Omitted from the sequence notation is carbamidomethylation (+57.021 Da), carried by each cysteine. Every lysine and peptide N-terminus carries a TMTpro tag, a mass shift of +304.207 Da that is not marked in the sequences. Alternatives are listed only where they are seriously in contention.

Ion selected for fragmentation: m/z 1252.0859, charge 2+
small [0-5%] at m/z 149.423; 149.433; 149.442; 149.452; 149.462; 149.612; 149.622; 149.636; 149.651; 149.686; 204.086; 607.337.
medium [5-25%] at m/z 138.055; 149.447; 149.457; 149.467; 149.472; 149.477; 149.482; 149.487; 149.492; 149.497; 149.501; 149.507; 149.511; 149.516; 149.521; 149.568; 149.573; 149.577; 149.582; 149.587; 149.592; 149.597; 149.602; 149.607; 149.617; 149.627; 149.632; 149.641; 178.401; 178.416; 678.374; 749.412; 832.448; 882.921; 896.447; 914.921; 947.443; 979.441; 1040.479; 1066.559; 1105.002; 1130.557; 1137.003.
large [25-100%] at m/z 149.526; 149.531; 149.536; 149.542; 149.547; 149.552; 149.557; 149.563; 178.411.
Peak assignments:
- b(3)+, 607.34
- b(4)+, 678.37
- b(5)+, 749.41
- b(6)-CH4SO+, 832.45
- b(6)+, 896.45
- b(14)++, 914.92
- b(15)++, 979.44
- b(8)-CH4SO+, 1066.56
- b(8)+, 1130.56
- b(17)++, 1137.00
Proposed sequence: SSQAAM[+15.9949]PHPEDLEDEWEVI
Confidence: 90%
Runners-up: n/a
Modified residues: oxidation on M6; Molecular formula: C102[13C]7H164N24[15N]2O39S; Monoisotopic mass: 2502.1545 Da; Precursor error: +1.1 ppm; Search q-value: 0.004; From protein: Tectonin beta-propeller repeat-containing protein 2 (TECPR2, O15040); Protein positions: 1393-1411; Measured neutral mass: 2502.157 Da; Order taken from the database: S1-Q3, P7-H8, P9-D14, W16-E17, V18-I19

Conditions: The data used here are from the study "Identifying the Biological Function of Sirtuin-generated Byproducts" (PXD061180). Sample origin: Homo sapiens. Recorded for this sample: strain: HCT116; material: cell lysate; extract: soluble fraction after 48-58 °C heat gradient; multiplexed treatments: water control, O-acetyl-ADP-ribose, ADP-ribose, nicotinamide, NAD, AMP (1 mM each). Protein cleavage by trypsin. Fragmentation was carried out by HCD, with Orbitrap Fusion Lumos as the instrument.